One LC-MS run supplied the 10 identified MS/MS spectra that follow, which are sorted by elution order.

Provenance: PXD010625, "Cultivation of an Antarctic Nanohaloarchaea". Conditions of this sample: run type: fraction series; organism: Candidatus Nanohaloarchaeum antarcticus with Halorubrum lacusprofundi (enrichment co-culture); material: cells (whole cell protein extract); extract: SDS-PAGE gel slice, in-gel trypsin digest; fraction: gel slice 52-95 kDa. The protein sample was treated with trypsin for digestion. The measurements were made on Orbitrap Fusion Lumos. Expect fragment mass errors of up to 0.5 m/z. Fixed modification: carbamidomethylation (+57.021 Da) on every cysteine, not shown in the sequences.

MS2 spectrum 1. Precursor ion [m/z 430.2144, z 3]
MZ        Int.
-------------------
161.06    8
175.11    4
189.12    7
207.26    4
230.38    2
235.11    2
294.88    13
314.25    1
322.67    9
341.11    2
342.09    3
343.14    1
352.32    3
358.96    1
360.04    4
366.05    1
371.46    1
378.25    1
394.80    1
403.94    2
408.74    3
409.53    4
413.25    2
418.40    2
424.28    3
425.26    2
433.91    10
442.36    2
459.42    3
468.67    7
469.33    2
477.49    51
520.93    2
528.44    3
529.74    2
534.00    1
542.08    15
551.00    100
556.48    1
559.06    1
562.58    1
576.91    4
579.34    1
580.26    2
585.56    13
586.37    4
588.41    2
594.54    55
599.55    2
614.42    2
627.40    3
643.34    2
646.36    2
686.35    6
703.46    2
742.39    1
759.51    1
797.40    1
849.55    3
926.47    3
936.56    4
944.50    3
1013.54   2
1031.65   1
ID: TSFSYDEKRR (confident, 99%)
PTMs: none
Monoisotopic mass: 1287.6208 Da
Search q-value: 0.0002
Peak annotations:
ion	m/z
a2	161.06
y1	175.11
b2	189.12
y4 2+	294.88
y5 2+	352.32
y6 2+	433.91
y3	459.42
y7 2+	477.49
y8-H2O 2+	542.08
y8 2+	551.00
y9-H2O 2+	585.56
y9 2+	594.54

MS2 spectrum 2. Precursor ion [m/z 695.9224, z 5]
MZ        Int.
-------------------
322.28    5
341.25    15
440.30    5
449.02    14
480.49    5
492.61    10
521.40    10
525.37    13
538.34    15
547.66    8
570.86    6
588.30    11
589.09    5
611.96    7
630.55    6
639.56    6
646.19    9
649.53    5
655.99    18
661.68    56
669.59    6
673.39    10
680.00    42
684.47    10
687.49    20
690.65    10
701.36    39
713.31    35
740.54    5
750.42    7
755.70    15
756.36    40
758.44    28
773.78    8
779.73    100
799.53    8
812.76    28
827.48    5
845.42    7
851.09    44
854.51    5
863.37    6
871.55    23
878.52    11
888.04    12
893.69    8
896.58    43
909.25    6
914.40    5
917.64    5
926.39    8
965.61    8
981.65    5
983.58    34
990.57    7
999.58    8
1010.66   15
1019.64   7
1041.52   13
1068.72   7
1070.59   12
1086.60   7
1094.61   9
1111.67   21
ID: NTHNAYPQDVAEVGFAAERDDSENTNVAERR (confident, 99%)
PTMs: none
Monoisotopic mass: 3474.5785 Da
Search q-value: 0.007
Peak annotations:
ion	m/z
y8 2+	480.49
b9 2+ or b5-NH3	521.40
b5	538.34
b10 2+	570.86
y15 3+ or y10 2+	588.30
y5	630.55
y11 2+	646.19
a6	673.39
y18 3+	680.00
b6	701.36
y21 3+	779.73
y22 3+	812.76
y7-H2O	827.48
y7	845.42
y23 3+	851.09
b17 2+ or y24 3+	893.69
b8	926.39
y17 2+	990.57
b9	1041.52
y19 2+	1068.72
y9-H2O	1070.59

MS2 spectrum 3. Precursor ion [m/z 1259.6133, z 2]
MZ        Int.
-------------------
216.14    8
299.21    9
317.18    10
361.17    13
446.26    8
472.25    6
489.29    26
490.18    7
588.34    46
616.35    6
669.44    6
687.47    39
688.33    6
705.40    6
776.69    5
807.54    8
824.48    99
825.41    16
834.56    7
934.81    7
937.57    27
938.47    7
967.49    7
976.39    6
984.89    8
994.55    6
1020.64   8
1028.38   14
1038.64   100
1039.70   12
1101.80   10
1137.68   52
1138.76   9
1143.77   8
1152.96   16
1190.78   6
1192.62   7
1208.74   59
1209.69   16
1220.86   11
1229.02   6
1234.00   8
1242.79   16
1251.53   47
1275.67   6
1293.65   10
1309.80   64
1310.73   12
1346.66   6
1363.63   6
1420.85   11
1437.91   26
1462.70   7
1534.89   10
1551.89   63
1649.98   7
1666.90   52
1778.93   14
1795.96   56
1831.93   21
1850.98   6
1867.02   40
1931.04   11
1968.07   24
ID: SQTFSTAEDNQTAVTIHVVQGER (confident, 99%)
PTMs: none
Monoisotopic mass: 2517.2096 Da
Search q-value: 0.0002
Peak annotations:
ion	m/z
b2	216.14
b3-H2O	299.21
b3	317.18
y3	361.17
b4-H2O	446.26
y4-NH3	472.25
y4	489.29
y4 13C	490.18
y5	588.34
y6-H2O	669.44
y6	687.47
y6 13C	688.33
b7-H2O	705.40
y14 2+	776.69
y7-NH3	807.54
y7	824.48
y7 13C	825.41
y8	937.57
y8 13C	938.47
b9	967.49
y18 2+	984.89
y9-H2O	1020.64
y19 2+	1028.38
y9	1038.64
y9 13C	1039.70
y20 2+	1101.80
y10	1137.68
y10 13C	1138.76
y11-H2O	1190.78
b11-NH3	1192.62
y11	1208.74
y11 13C	1209.69
prec-NH3 2+	1251.53
b12-NH3	1293.65
y12	1309.80
y12 13C	1310.73
b13-H2O	1363.63
y13-NH3	1420.85
y13	1437.91
b14-H2O	1462.70
y14-NH3	1534.89
y14	1551.89
y15-NH3	1649.98
y15	1666.90
y16-NH3	1778.93
y16	1795.96
b17	1831.93
y17	1867.02
b18	1931.04
y18	1968.07

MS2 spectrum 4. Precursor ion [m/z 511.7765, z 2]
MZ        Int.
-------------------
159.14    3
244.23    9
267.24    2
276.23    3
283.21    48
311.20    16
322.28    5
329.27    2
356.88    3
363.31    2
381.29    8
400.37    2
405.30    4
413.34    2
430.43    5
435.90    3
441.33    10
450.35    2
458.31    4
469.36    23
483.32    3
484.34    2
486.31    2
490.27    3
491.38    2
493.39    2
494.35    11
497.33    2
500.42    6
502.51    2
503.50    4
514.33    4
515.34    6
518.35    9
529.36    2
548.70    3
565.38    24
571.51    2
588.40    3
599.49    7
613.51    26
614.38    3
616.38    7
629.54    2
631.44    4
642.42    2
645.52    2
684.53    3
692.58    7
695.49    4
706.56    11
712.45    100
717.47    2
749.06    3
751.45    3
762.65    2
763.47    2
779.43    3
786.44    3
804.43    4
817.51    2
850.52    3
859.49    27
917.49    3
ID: YFFALHPK (confident, 99%)
PTMs: none
Monoisotopic mass: 1021.5385 Da
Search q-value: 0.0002
Peak annotations:
ion	m/z
y2	244.23
a2	283.21
b2	311.20
y3-H2O	363.31
y3	381.29
b3	458.31
y4	494.35
b4	529.36
y5	565.38
b5	642.42
y6-NH3	695.49
y6	712.45
a6	751.45
b6	779.43
y7	859.49

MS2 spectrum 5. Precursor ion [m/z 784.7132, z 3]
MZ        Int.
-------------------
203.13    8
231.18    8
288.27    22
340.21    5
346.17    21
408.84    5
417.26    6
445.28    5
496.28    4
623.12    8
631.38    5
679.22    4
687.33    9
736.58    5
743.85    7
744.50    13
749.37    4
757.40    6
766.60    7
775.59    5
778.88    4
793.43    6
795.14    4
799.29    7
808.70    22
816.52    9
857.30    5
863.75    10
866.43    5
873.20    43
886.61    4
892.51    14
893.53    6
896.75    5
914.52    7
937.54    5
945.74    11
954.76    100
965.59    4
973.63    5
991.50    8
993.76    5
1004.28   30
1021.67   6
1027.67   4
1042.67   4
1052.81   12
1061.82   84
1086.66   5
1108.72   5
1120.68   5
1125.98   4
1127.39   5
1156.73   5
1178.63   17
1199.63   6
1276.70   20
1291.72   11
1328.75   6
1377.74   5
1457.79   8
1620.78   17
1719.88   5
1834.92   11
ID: TEDVYEEIEAEIDERKDLR (confident, 99%)
PTMs: none
Monoisotopic mass: 2351.1129 Da
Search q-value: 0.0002
Peak annotations:
ion	m/z
a2	203.13
b2	231.18
y2	288.27
b3	346.17
y6 2+	408.84
a4	417.26
b4	445.28
y10 2+	623.12
y11 2+ or y5	687.33
y12 2+	743.85
prec-H2O 3+	778.88
y13 2+	808.70
y6	816.52
b7	866.43
y14 2+	873.20
y7-NH3	914.52
y15-H2O 2+	945.74
y15 2+	954.76
y16 2+	1004.28
y8-NH3	1027.67
y17-H2O 2+	1052.81
y17 2+	1061.82
y18 2+	1125.98
y9-NH3	1156.73

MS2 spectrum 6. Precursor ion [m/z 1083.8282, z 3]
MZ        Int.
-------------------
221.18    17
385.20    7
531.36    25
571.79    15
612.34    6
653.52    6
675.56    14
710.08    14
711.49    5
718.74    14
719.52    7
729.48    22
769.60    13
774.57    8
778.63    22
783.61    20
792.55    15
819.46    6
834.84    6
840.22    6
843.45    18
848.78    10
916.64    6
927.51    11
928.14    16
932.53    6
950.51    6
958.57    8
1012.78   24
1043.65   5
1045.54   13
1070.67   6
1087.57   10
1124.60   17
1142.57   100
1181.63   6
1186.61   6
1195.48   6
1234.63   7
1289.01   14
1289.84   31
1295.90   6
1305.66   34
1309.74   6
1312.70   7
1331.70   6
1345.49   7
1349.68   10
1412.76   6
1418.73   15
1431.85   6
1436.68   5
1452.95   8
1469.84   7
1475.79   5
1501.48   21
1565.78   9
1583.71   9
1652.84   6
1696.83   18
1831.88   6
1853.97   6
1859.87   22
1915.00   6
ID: TFPGTEGMYTLHFDSFLYPSDNPTPEASK (confident, 99%)
PTMs: none
Monoisotopic mass: 3248.4648 Da
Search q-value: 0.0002
Peak annotations:
ion	m/z
a2	221.18
b4-H2O	385.20
y5	531.36
y11 2+	571.79
y12 2+	653.52
y13 2+	710.08
y7-H2O	711.49
y7	729.48
y14-H2O 2+	774.57
y14 2+	783.61
y8	843.45
b16 2+	916.64
y9	958.57
y10	1045.54
y11-H2O or y20-H2O 2+	1124.60
y11	1142.57
y12	1305.66
y13	1418.73
y26 2+	1452.95
y27 2+	1501.48
y14	1565.78
y15	1652.84
b16	1831.88
y17	1915.00

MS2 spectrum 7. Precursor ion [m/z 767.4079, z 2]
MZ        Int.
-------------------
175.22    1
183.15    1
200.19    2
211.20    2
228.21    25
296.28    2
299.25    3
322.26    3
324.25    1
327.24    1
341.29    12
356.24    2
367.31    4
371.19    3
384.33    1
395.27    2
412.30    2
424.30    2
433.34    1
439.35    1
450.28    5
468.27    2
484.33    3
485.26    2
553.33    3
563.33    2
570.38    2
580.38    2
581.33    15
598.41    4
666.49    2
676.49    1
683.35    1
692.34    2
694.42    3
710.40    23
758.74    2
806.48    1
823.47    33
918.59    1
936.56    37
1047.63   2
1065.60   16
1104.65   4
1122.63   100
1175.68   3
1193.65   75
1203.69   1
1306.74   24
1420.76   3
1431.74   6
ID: LNLAGELLEMQFR (confident, 99%)
PTMs: none
Monoisotopic mass: 1532.8021 Da
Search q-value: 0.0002
Peak annotations:
ion	m/z
y1	175.22
a2	200.19
b2-NH3	211.20
b2	228.21
y2	322.26
b3-NH3	324.25
b3	341.29
b4-NH3	395.27
b4	412.30
y3	450.28
b6-H2O	580.38
y4	581.33
b6	598.41
b7-NH3	694.42
y5	710.40
y6	823.47
y7-H2O	918.59
y7	936.56
y8-H2O	1047.63
y8	1065.60
y9-H2O	1104.65
y9	1122.63
y10-H2O	1175.68
y10	1193.65
y11	1306.74
y12	1420.76

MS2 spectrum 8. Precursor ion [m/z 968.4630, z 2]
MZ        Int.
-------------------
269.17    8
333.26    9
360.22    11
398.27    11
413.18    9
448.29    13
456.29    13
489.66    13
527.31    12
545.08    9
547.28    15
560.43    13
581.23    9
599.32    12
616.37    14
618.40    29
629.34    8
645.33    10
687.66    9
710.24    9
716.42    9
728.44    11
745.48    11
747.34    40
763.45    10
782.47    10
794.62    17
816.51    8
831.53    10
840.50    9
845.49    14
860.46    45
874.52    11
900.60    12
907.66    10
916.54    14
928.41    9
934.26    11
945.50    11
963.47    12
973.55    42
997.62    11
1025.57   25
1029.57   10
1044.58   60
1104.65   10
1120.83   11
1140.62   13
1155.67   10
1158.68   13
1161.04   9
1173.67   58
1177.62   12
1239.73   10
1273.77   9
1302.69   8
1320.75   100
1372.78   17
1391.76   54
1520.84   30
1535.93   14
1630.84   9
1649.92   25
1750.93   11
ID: NATEEAFEALIEAVDGEK (confident, 99%)
PTMs: none
Monoisotopic mass: 1934.9109 Da
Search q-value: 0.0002
Peak annotations:
ion	m/z
b3-H2O	269.17
y3	333.26
b4-H2O	398.27
y4	448.29
b5-H2O	527.31
y5	547.28
b6-NH3	599.32
b6	616.37
y6	618.40
b7-H2O	745.48
y7	747.34
b7	763.45
y8	860.46
b8-H2O	874.52
b9-H2O	945.50
b9	963.47
y9	973.55
y10	1044.58
y11-H2O	1155.67
y11	1173.67
y12-H2O	1302.69
y12	1320.75
b13-NH3	1372.78
y13	1391.76
y14	1520.84
y15	1649.92
y16	1750.93

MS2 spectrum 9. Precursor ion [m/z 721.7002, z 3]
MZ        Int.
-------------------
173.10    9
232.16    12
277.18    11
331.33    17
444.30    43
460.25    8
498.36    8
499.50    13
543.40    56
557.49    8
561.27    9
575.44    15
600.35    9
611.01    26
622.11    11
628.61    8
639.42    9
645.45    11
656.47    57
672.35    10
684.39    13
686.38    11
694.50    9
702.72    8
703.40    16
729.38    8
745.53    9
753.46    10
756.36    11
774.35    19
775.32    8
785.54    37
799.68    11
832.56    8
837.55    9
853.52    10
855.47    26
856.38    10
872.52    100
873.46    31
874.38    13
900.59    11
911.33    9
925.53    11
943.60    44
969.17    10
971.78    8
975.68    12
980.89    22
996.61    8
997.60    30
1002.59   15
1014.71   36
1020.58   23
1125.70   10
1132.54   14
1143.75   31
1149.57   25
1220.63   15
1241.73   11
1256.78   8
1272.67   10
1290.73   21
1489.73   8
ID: SGTDVNEAVFEAASELVIVGR (confident, 99%)
PTMs: none
Monoisotopic mass: 2162.0855 Da
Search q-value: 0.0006
Peak annotations:
ion	m/z
y2	232.16
y3	331.33
y4	444.30
b5	460.25
y5	543.40
b11 2+	575.44
b12 2+	611.01
y6	656.47
b7-NH3 or y13-H2O 2+	686.38
b7	703.40
b15-H2O 2+	745.53
b8-H2O	756.36
b8	774.35
b8 13C	775.32
y7	785.54
b9-H2O	855.47
y8	872.52
y9	943.60
y10-H2O	996.61
y10-NH3	997.60
y10	1014.71
b10	1020.58
y11-H2O	1125.70
b11-NH3	1132.54
y11	1143.75
b11	1149.57
b12	1220.63
y12	1290.73
b15-H2O	1489.73

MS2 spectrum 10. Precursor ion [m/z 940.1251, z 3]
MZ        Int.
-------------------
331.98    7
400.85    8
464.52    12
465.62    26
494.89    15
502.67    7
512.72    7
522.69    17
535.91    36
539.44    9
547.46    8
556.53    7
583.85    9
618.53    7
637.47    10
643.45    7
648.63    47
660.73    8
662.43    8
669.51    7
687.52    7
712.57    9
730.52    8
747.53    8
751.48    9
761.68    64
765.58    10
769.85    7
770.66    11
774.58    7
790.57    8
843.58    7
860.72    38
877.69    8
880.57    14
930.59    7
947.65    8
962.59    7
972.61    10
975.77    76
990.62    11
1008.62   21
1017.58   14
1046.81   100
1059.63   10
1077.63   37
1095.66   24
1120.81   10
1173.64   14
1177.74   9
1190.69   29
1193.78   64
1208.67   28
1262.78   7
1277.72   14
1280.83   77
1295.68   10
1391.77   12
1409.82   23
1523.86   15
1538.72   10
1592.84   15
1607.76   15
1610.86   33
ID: FAFGVDQDQSISNESFADVILASMVK (confident, 99%)
PTMs: none
Monoisotopic mass: 2817.3531 Da
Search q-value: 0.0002
Peak annotations:
ion	m/z
y4	464.52
b6	637.47
y6	648.63
b7-H2O	747.53
y7	761.68
b7	765.58
y8-NH3	843.58
y8	860.72
b8	880.57
y9	975.77
b9-H2O	990.62
b9	1008.62
y10	1046.81
b10	1095.66
b11-H2O	1190.69
y11	1193.78
b11	1208.67
y12-H2O	1262.78
b12-H2O	1277.72
y12	1280.83
b12	1295.68
b13-H2O	1391.77
b13 or y13	1409.82
y14	1523.86
b14	1538.72
y15	1610.86